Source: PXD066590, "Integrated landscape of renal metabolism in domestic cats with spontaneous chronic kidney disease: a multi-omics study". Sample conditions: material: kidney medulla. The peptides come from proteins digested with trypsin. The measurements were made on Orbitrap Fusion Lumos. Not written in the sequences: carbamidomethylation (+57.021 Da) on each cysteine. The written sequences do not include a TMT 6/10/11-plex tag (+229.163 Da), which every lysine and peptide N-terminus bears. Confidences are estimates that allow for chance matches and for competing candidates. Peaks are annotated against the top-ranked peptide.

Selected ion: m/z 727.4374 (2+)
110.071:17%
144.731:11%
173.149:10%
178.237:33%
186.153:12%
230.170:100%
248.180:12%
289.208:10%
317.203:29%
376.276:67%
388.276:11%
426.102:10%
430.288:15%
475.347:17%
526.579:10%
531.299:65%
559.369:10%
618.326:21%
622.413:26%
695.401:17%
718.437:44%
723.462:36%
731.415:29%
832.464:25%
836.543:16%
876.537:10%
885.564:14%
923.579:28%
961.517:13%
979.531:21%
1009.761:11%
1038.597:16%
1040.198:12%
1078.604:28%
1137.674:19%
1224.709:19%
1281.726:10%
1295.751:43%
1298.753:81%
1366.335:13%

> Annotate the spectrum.
mz,ion
376.28,y1 +K
475.35,y2 +V
622.41,y3 +F
723.46,y4 +T
836.54,y5 +L
923.58,y6 +S
1038.60,y7 +D
1137.67,y8 +V
317.20,b1 +S
531.30,b3 +VD
618.33,b4 +S
731.42,b5 +L
832.46,b6 +T
979.53,b7 +F
1078.60,b8 +V
961.52,b7-H2O
289.21,a1
388.28,a2
718.44,p-H2O 2+
230.17,tag ion

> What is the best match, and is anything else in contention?
1) SVDSLTFVK: 0.99

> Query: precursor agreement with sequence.
Theoretical m/z = 727.4370, thus error = +0.6 ppm.

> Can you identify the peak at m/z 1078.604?
The signal at m/z 1078.604 is annotated b8: the first 8 residues (SVDSLTFV), charge 1+.

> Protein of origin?
Choline/carnitine acyltransferase domain-containing protein (CRAT, A0ABI7XV32), residues 472 to 480.